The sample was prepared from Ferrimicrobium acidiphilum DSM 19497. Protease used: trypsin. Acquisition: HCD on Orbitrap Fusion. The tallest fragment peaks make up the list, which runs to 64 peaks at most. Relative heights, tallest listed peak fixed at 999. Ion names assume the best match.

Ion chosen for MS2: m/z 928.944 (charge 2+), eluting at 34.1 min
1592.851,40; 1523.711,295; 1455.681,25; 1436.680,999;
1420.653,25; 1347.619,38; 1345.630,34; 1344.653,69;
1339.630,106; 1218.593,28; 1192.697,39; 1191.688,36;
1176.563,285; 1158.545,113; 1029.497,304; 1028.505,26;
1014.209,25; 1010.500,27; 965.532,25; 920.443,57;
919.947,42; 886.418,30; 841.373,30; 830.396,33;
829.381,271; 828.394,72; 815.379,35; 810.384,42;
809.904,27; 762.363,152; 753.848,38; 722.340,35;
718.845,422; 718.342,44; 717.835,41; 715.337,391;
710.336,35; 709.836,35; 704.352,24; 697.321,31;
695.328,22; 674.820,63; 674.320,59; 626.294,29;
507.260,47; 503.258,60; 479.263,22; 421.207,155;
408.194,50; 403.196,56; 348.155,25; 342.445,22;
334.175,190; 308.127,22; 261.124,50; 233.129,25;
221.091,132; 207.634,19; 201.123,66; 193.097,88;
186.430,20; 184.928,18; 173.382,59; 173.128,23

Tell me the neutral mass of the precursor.
It comes to 1855.873 Da, via (m/z − 1.00728) × 2.

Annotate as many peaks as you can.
[(503.258, "y4"), (715.337, "y6 +PD"), (829.381, "y7 +N"), (1029.497, "y9 +VT"), (1176.563, "y10 +F"), (1339.630, "y11 +Y"), (1436.680, "y12 +P"), (718.845, "y12++"), (1523.711, "y13 +S"), (762.363, "y13++"), (221.091, "b2 +GY"), (334.175, "b3 +L"), (421.207, "b4 +S"), (828.394, "b7 +PYF"), (1028.505, "b9 +VT"), (697.321, "y6-H2O"), (1158.545, "y10-H2O"), (709.836, "y12-H2O++"), (710.336, "y12-NH3++"), (753.848, "y13-NH3++"), (809.904, "y14-H2O++"), (403.196, "b4-H2O"), (810.384, "b7-H2O"), (1010.500, "b9-H2O"), (193.097, "a2"), (919.947, "parent-H2O++"), (173.128, "internal-LS-CO"), (201.123, "internal-LS"), (233.129, "internal-PY-CO"), (261.124, "internal-PY"), (348.155, "internal-SPY"), (408.194, "internal-PYF"), (507.260, "internal-PYFV"), (626.294, "internal-PDRQE"), (920.443, "parent-H2O++ isotope")]

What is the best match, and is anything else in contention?
* GYLSPYFVTNPDRQEA, 99%